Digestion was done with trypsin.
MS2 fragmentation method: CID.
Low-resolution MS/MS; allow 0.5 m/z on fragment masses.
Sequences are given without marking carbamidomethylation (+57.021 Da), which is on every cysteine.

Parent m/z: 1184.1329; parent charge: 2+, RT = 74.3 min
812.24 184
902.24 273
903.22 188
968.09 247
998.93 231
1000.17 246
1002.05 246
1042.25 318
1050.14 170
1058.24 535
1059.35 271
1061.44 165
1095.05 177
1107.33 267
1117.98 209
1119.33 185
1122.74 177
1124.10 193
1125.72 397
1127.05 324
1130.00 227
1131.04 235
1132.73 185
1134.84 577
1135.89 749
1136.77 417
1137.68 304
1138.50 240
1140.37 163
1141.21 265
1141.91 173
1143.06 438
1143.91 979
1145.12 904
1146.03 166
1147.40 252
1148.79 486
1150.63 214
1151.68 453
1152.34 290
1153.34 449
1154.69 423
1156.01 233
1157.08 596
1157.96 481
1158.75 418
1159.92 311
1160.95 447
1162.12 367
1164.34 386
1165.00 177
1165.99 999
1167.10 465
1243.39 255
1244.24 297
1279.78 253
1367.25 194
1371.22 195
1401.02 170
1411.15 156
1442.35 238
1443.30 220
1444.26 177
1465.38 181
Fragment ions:
b8: 812.24
y22++: 1148.79
Leading candidate: ALVSPACLIAQNAGVEGEVIVEK
Reliability: strong, 90%
Mods: only the fixed ones | Precursor error: -0.1 ppm | Share of listed intensity explained: 3% | Precursor neutral mass: 2366.251 Da